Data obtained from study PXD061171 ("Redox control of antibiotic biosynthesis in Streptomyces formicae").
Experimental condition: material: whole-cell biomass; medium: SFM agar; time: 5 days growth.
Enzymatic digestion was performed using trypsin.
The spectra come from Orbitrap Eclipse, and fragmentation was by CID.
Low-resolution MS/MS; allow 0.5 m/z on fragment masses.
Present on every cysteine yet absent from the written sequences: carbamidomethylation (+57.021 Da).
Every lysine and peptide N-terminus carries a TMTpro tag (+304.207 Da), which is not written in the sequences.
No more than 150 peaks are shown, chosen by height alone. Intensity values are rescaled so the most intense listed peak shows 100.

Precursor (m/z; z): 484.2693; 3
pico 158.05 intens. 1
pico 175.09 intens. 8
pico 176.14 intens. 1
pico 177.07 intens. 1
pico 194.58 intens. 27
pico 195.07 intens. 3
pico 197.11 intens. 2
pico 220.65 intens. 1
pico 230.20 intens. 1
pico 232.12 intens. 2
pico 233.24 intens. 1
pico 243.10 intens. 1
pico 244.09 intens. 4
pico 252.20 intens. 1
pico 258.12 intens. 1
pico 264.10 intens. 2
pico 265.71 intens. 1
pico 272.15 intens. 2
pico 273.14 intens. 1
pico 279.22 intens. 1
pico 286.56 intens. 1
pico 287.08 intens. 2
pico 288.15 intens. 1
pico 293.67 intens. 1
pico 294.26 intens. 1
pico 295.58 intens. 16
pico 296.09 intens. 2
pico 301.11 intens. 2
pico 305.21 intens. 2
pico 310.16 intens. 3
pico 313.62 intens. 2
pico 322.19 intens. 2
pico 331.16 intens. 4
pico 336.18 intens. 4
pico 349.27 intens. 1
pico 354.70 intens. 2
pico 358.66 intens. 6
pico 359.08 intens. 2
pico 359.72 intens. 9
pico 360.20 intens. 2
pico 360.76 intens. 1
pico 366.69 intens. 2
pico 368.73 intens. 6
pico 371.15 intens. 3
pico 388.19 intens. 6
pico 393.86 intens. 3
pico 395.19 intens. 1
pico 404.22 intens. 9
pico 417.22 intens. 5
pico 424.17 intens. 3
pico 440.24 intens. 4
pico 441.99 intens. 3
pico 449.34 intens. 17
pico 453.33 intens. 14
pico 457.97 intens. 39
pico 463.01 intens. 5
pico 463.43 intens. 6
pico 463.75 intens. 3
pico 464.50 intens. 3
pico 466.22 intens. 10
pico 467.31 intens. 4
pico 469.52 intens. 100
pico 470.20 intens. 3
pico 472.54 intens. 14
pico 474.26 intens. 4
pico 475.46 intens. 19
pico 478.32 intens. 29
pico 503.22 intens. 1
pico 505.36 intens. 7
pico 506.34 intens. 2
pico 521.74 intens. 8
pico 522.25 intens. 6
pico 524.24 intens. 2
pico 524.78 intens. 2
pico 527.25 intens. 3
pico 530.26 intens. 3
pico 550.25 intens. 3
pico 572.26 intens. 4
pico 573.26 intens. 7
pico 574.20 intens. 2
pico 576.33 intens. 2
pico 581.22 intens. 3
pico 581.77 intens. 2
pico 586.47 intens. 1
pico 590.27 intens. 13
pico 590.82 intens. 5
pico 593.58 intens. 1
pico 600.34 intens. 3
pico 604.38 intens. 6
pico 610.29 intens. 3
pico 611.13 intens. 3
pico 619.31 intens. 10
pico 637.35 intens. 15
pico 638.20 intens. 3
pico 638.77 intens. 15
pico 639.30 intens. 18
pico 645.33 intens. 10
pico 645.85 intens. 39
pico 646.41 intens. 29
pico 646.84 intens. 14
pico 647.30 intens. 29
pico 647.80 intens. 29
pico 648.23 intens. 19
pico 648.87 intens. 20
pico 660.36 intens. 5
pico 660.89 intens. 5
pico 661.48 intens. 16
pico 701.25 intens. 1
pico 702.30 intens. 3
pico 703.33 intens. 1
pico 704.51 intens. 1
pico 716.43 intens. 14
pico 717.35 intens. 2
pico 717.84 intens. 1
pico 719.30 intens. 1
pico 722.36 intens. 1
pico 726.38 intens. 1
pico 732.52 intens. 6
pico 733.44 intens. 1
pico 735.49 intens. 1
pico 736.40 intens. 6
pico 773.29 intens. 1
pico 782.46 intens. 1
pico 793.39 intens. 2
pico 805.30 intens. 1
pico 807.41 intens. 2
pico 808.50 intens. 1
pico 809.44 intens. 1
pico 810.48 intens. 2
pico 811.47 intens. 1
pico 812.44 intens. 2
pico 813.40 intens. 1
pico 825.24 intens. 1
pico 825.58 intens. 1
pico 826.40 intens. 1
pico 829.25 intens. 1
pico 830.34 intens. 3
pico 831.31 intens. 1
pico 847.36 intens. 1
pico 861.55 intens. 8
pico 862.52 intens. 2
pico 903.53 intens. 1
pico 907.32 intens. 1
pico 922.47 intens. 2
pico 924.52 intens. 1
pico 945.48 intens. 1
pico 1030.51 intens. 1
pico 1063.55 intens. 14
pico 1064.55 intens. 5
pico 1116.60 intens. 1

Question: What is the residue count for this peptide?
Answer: Residues: 11.

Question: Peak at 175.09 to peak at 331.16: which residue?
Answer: The observed gap, 156.07, agrees with the residue mass of arginine (R), 156.10.

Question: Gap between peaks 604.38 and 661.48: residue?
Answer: Gap of 57.10 observed, consistent with residue mass 57.02 for glycine (G).

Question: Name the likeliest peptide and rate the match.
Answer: VTVGAESDGRR (99%)

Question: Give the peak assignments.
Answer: 175.09 -> y1; 194.58 -> y3(2+); 295.58 -> y5(2+); 331.16 -> y2; 360.20 -> y6(2+); 388.19 -> y3; 404.22 -> b1; 424.17 -> y8(2+); 478.32 -> precursor-18(3+); 505.36 -> b2; 506.34 -> b2 iso1; 576.33 -> a3; 590.27 -> y5; 604.38 -> b3; 639.30 -> b10(2+); 661.48 -> b4; 732.52 -> b5; 733.44 -> b5 iso1; 861.55 -> b6; 862.52 -> b6 iso1; 1063.55 -> b8; 1064.55 -> b8 iso1

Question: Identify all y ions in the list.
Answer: y1, y2, y3, y5, y6 and y8.

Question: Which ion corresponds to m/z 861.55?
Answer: The peak at m/z 861.55 is b6: the first 6 residues (VTVGAE), charge 1+.

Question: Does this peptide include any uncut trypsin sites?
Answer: 1 altogether: after R10.

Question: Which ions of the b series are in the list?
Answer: b1, b2, b3, b4, b5, b6, b8 and b10.